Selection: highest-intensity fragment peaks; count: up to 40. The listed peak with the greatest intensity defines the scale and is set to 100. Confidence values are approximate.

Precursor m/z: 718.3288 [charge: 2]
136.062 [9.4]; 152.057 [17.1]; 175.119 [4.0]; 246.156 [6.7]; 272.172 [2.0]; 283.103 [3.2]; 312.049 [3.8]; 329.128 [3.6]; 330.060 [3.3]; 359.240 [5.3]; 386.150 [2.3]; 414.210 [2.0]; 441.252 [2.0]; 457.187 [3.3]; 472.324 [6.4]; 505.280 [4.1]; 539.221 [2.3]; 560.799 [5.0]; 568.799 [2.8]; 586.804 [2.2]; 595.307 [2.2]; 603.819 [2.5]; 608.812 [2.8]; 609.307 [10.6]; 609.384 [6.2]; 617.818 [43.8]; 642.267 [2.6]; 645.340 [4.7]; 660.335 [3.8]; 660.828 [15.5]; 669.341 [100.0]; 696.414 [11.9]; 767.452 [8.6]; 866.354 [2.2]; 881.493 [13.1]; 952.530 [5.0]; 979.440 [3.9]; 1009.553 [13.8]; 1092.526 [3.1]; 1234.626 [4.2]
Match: MS[Phospho]QGANASHLIAR (prob. 99%)
Mods: phosphorylation on S2; Elemental formula: C55H95N20O21PS; Calculated mass: 1434.6439 Da; Bonds covered: 10 of 12; Observed mass: 1434.643 Da; Residues whose order the peaks leave open: M1-Q3
Fragment matches:
175.119: y1+
246.156: y2+
329.128: b3-H3PO4+
359.240: y3+
386.150: b4-H3PO4+
441.252: y8++
457.187: b5-H3PO4+
472.324: y4+
505.280: y10++
560.799: y11-NH3++
603.819: y12-H3PO4++
609.384: y5+
642.267: b7-H3PO4+
669.341: precursor-H3PO4++
696.414: y6+
767.452: y7+
866.354: b9-H3PO4+
881.493: y8+
952.530: y9+
979.440: b10-H3PO4+
1009.553: y10+
1092.526: b11-H3PO4+

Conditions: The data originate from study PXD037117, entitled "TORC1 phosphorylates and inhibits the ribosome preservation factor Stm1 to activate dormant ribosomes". Species in the dataset: Saccharomyces cerevisiae and Homo sapiens. Experimental condition: extract: phosphopeptides (Fe(III)-IMAC enrichment). Acquired on Orbitrap Fusion Lumos.